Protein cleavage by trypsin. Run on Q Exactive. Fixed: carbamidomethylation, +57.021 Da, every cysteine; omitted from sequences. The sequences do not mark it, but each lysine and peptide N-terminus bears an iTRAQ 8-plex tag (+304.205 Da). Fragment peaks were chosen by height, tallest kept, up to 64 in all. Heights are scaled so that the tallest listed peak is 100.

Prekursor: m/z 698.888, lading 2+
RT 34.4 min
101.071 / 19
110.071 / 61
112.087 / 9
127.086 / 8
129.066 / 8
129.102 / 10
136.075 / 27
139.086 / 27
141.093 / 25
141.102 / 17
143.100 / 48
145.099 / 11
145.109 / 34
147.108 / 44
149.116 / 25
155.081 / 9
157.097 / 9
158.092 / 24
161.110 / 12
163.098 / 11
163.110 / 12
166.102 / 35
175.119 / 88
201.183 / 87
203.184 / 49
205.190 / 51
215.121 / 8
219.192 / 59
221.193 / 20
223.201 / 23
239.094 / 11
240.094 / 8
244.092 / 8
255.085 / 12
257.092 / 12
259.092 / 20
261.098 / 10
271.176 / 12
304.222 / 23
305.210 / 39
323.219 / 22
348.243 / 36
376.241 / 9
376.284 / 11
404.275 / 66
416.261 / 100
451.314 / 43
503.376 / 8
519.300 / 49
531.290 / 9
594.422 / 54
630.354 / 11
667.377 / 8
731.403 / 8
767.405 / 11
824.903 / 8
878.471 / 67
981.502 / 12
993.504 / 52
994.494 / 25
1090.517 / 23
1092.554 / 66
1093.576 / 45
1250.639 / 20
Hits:
1. VN[Deamidated]FTVDQIR (prob. 0.99)
Calculated monoisotopic mass: 1395.7665 Da
Backbone bonds with an ion: 7 of 8
Precursor neutral mass: 1395.761 Da
Order not fixed by the main ion series: Q7-I8
Explained peaks:
imm(Q): 101.071
imm(R-NH3): 112.087
y(1)-NH3: 158.092
y(1): 175.119
y(2)-NH3: 271.176
cleaved tag: 305.210
a(1): 376.284
b(1): 404.275
y(3): 416.261
b(2): 519.300
y(4): 531.290
y(5): 630.354
y(6): 731.403
y(7): 878.471
b(6): 981.502
y(8): 993.504
b(7)-NH3: 1092.554